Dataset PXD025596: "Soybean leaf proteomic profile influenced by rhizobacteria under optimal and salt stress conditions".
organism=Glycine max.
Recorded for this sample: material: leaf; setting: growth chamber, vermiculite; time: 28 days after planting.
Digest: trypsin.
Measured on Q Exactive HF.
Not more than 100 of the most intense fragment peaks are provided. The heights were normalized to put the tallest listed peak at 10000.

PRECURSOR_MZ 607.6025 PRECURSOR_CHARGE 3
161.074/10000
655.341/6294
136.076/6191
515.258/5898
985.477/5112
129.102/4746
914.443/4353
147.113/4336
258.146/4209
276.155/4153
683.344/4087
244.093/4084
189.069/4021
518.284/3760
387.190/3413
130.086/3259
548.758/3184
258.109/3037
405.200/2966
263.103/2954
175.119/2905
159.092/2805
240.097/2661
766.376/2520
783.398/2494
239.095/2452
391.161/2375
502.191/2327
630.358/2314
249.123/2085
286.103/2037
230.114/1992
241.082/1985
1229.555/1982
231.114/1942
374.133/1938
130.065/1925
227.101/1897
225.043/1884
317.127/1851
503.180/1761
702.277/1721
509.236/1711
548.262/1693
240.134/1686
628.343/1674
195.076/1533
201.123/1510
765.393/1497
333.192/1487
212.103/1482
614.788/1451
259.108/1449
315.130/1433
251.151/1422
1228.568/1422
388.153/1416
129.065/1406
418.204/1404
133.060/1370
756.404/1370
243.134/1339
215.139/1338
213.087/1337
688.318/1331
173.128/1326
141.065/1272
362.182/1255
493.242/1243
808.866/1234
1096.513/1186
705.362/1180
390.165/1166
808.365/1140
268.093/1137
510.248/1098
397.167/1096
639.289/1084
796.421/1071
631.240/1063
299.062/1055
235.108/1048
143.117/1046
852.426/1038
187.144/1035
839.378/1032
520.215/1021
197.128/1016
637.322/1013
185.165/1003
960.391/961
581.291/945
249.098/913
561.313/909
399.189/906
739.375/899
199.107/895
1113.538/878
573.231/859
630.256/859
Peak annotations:
129.102: y1-H2O
130.086: y1-NH3
147.113: y1
161.074: a2
189.069: b2
258.146: y2-H2O
276.155: y2
315.130: int. DQA
317.127: b3
387.190: y3-H2O
391.161: int. FDQ
397.167: int. MQH
405.200: y3
493.242: y8++
509.236: int. HLEE
510.248: int. MQHL
518.284: y4
548.262: y9-H2O++
548.758: y9-NH3++
614.788: y10++
655.341: y5
688.318: y11++
765.393: y6-H2O
766.376: y6-NH3
783.398: y6
808.365: y13-NH3++
808.866: y13-NH3++ isotope
914.443: y7
985.477: y8
1096.513: y9-NH3
1113.538: y9
1228.568: y10
Shortlist:
- GMQEFDQAMQHLEEK 99%
PTMs: none; Molecular formula: C76H117N21O27S2; Mass error: -0.7 ppm; Intensity explained: 44%; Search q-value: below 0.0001; Neutral mass: 1819.786 Da